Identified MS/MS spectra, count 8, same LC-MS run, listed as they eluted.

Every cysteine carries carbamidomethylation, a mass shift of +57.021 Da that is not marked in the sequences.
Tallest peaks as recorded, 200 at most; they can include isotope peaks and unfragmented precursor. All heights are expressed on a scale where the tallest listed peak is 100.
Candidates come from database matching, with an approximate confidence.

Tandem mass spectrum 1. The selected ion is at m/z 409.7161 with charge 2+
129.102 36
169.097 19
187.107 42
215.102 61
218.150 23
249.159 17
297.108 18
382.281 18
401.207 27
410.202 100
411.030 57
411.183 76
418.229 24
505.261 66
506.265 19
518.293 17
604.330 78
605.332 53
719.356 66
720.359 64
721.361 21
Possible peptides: {"VDVSAEAK": 0.99}
Chemical formula: C34H59N9O14 | Monoisotopic mass: 817.4181 Da | Precursor mass error: -0.6 ppm | Stretches of unproven order: A5-E6, A7-K8
What each peak is: {"218.150": "y2", "418.229": "y4", "505.261": "y5", "604.330": "y6", "719.356": "y7", "215.102": "b2", "401.207": "b4", "129.102": "y1-H2O", "187.107": "a2", "506.265": "y5 13C", "605.332": "y6 13C"}

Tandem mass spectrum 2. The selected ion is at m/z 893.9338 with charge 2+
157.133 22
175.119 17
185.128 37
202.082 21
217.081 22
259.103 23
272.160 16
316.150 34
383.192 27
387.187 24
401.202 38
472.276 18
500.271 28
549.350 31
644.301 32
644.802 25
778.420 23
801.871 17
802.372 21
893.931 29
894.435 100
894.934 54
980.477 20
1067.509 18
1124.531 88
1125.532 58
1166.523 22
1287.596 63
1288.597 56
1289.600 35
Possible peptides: {"ALSEVYGSSDGGDKFVR": 0.99}
Chemical formula: C77H119N21O28 | Monoisotopic mass: 1785.8533 Da | Precursor mass error: -0.2 ppm | Stretches of unproven order: A1-L2, S9-D10, G11-D13, K14-V16
What each peak is: {"175.119": "y1", "549.350": "y4", "778.420": "y7", "980.477": "y9", "1067.509": "y10", "1124.531": "y11", "1287.596": "y12", "644.301": "y12^2", "801.871": "y15^2", "185.128": "b2", "272.160": "b3", "401.202": "b4", "500.271": "b5", "383.192": "b4-H2O", "157.133": "a2", "472.276": "a5", "893.931": "p^2", "217.081": "int(SE)", "316.150": "int(SEV)", "644.802": "y12^2 13C", "802.372": "y15^2 13C", "1125.532": "y11 13C", "1288.597": "y12 13C", "1289.600": "y12 13C2"}

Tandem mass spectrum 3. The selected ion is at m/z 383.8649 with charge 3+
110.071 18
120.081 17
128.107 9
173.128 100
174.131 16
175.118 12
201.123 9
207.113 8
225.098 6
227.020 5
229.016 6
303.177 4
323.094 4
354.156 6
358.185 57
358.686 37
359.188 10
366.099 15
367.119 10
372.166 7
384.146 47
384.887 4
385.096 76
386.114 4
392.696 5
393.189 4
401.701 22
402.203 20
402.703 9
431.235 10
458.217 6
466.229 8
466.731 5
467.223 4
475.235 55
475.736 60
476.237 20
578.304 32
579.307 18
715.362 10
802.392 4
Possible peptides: {"SIFSHFQQR": 0.99}
Chemical formula: C52H76N16O14 | Monoisotopic mass: 1148.5727 Da | Precursor mass error: +0.2 ppm | Stretches of unproven order: S1-I2
What each peak is: {"175.118": "y1", "303.177": "y2", "431.235": "y3", "578.304": "y4", "715.362": "y5", "358.185": "y5^2", "802.392": "y6", "401.701": "y6^2", "475.235": "y7^2", "201.123": "b2", "392.696": "y6-H2O^2", "393.189": "y6-NH3^2", "466.229": "y7-H2O^2", "173.128": "a2", "225.098": "int(SH)", "354.156": "int(FSH-H2O)", "372.166": "int(FSH)", "110.071": "imm H", "120.081": "imm F", "174.131": "a2 13C", "358.686": "y5^2 13C", "359.188": "y5^2 13C2", "402.203": "y6^2 13C", "402.703": "y6^2 13C2", "466.731": "y7-H2O^2 13C", "475.736": "y7^2 13C", "476.237": "y7^2 13C2", "579.307": "y4 13C"}

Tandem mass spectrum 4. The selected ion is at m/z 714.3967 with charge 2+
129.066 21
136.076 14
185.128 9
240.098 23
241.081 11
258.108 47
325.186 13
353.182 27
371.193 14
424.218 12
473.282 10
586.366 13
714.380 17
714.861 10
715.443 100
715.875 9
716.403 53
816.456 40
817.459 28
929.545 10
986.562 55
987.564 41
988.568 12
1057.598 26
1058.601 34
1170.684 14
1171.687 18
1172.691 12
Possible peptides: {"EQIAGITEIQLGR": 0.99}
Chemical formula: C61H106N18O21 | Monoisotopic mass: 1426.7780 Da | Precursor mass error: +0.6 ppm | Stretches of unproven order: E1-Q2, T7-E8, Q10-R13
What each peak is: {"473.282": "y4", "586.366": "y5", "816.456": "y7", "929.545": "y8", "986.562": "y9", "1057.598": "y10", "1170.684": "y11", "258.108": "b2", "371.193": "b3", "240.098": "b2-H2O", "241.081": "b2-NH3", "353.182": "b3-H2O", "424.218": "b4-H2O", "129.066": "int(AG)", "185.128": "int(IA)", "817.459": "y7 13C", "987.564": "y9 13C", "988.568": "y9 13C2", "1058.601": "y10 13C", "1171.687": "y11 13C", "1172.691": "y11 13C2"}

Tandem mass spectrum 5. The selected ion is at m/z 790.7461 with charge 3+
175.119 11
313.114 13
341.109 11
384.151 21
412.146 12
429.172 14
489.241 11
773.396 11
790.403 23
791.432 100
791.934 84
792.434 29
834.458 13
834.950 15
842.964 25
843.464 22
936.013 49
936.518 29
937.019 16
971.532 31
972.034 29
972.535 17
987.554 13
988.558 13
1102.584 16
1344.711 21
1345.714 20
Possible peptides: {"AGDNAASVQLVLEDGSLLKQEGR": 0.90}
Chemical formula: C99H168N30O37 | Monoisotopic mass: 2369.2187 Da | Precursor mass error: -0.9 ppm | Stretches of unproven order: A1-A5, S7-V8, Q9-V11, L12-E13, G15-K19, Q20-G22
What each peak is: {"175.119": "y1", "489.241": "y4", "987.554": "y9", "1102.584": "y10", "1344.711": "y12", "842.964": "y15^2", "936.013": "y17^2", "971.532": "y18^2", "429.172": "b5", "834.458": "y15-NH3^2", "341.109": "b4-NH3", "412.146": "b5-NH3", "843.464": "y15^2 13C", "936.518": "y17^2 13C", "937.019": "y17^2 13C2", "972.034": "y18^2 13C", "972.535": "y18^2 13C2", "988.558": "y9 13C", "1345.714": "y12 13C"}

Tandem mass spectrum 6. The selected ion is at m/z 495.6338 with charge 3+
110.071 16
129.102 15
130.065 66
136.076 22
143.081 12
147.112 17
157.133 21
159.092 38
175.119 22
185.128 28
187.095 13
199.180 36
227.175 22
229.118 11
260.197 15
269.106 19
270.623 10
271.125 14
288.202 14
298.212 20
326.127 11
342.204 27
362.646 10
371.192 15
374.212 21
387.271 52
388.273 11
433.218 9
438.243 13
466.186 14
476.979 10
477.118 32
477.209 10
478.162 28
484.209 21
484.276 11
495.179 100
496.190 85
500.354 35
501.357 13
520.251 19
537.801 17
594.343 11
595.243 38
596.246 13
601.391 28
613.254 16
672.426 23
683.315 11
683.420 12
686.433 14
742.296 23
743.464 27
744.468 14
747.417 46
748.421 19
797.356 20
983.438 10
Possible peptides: {"IALILDVPSM(ox)LKR": 0.90}
Chemical formula: C67H121N17O18S | Monoisotopic mass: 1483.8796 Da | Precursor mass error: -0.0 ppm | Stretches of unproven order: I1-A2, L5-V7, P8-K12
What each peak is: {"175.119": "y1", "747.417": "y6", "374.212": "y6^2", "537.801": "y9^2", "594.343": "y10^2", "185.128": "b2", "298.212": "b3", "683.420": "y6-CH4SO", "157.133": "a2", "748.421": "y6 13C"}
Probable second peptide in the scan: RFESYNWLVIR, charge 3, m/z 494.93; its peaks: y2 288.202, y3 387.271, b3 433.218, y4 500.354, b4 520.251, b5 683.315, y5 686.433, b6 797.356, b7 983.438

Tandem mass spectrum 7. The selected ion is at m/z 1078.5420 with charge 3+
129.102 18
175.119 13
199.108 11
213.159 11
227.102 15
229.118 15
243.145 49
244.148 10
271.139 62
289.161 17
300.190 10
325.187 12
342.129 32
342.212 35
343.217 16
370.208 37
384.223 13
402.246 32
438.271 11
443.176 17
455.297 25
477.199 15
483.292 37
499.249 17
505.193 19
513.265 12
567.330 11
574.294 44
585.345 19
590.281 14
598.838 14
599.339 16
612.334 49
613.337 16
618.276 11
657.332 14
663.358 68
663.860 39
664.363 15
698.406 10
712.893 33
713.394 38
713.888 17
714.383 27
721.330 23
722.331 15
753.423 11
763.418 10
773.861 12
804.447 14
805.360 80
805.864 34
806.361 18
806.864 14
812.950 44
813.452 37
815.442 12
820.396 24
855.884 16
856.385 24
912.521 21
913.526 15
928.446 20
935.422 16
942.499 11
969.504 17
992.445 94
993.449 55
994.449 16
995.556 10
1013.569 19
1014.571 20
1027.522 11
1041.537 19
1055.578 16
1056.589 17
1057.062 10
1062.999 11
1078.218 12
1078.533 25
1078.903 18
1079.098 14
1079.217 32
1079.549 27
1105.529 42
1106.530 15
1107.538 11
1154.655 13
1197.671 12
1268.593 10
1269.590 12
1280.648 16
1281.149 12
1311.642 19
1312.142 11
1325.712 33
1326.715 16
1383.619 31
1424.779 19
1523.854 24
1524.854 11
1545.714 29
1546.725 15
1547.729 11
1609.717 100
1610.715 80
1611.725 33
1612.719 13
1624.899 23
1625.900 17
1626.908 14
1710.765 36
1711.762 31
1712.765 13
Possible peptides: {"GGGVVLEPIM(ox)KVEVVTPEDYLGDVM(ox)GDLNR": 0.99}
Chemical formula: C140H229N35O48S2 | Monoisotopic mass: 3232.5996 Da | Precursor mass error: +1.4 ppm | Stretches of unproven order: G1-V4, P8-M10, K11-V12, P17-E18, G26-D27
What each peak is: {"175.119": "y1", "289.161": "y2", "402.246": "y3", "574.294": "y5", "721.330": "y6", "820.396": "y7", "935.422": "y8", "992.445": "y9", "1105.529": "y10", "1268.593": "y11", "1383.619": "y12", "1609.717": "y14", "805.360": "y14^2", "1710.765": "y15", "855.884": "y15^2", "1311.642": "y23^2", "271.139": "b4", "370.208": "b5", "483.292": "b6", "612.334": "b7", "969.504": "b10", "598.838": "b12^2", "1325.712": "b13", "663.358": "b13^2", "1424.779": "b14", "712.893": "b14^2", "1523.854": "b15", "1624.899": "b16", "812.950": "b16^2", "657.332": "y6-CH4SO", "928.446": "y9-CH4SO", "1041.537": "y10-CH4SO", "1545.714": "y14-CH4SO", "753.423": "b15-H2O^2", "243.145": "a4", "342.212": "a5", "455.297": "a6", "1078.533": "p^3", "199.108": "int(TP)", "213.159": "int(VL)", "227.102": "int(EP)", "229.118": "int(VE)", "300.190": "int(VVT)", "342.129": "int(PED)", "443.176": "int(TPED)", "505.193": "int(PEDY)", "585.345": "int(PIM(ox)KV)", "618.276": "int(PEDYL)", "714.383": "int(PIM(ox)KVE)", "244.148": "a4 13C", "343.217": "a5 13C", "599.339": "b12^2 13C", "613.337": "b7 13C", "663.860": "b13^2 13C", "664.363": "b13^2 13C2", "713.394": "b14^2 13C", "722.331": "y6 13C", "805.864": "y14^2 13C", "806.361": "y14^2 13C2", "806.864": "y14^2 13C3", "813.452": "b16^2 13C", "856.385": "y15^2 13C", "993.449": "y9 13C", "994.449": "y9 13C2", "1106.530": "y10 13C", "1107.538": "y10 13C2", "1269.590": "y11 13C", "1312.142": "y23^2 13C", "1326.715": "b13 13C", "1524.854": "b15 13C", "1546.725": "y14-CH4SO 13C", "1547.729": "y14-CH4SO 13C2", "1610.715": "y14 13C", "1611.725": "y14 13C2", "1612.719": "y14 13C3", "1625.900": "b16 13C", "1626.908": "b16 13C2", "1711.762": "y15 13C", "1712.765": "y15 13C2"}

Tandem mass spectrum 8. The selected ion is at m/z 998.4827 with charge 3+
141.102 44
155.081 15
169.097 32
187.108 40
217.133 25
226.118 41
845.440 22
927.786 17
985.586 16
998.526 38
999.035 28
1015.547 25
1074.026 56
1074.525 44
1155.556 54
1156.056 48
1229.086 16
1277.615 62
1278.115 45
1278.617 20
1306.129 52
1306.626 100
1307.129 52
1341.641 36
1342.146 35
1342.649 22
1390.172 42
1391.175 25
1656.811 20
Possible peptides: {"DVPAGPFYGYNRPGAEASEGIIANWWR": 0.90}
Chemical formula: C138H193N37O39 | Monoisotopic mass: 2992.4256 Da | Precursor mass error: +0.2 ppm | Stretches of unproven order: D1-V2, G9-R12, P13-E19, G20-I21, I22-R27
What each peak is: {"845.440": "y6", "1015.547": "y8", "1656.811": "y15", "1074.026": "y19^2", "1155.556": "y20^2", "1229.086": "y21^2", "1277.615": "y22^2", "1306.129": "y23^2", "1341.641": "y24^2", "1390.172": "y25^2", "187.108": "a2", "141.102": "int(PA-CO)", "155.081": "int(GP)", "169.097": "int(PA)", "226.118": "int(PAG)", "1074.525": "y19^2 13C", "1156.056": "y20^2 13C", "1278.115": "y22^2 13C", "1278.617": "y22^2 13C2", "1306.626": "y23^2 13C", "1307.129": "y23^2 13C2", "1342.146": "y24^2 13C", "1342.649": "y24^2 13C2"}

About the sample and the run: Metaproteomic analysis of biological traces recovered from historical garments to identify proteins from humans, microbes and other organisms. Thirteen textile samples were analysed. The sample: material: biological traces on historical clothing; extract: SDS-PAGE single band, trypsin digest. Protease: trypsin. Measurements were performed with Orbitrap Astral as the instrument.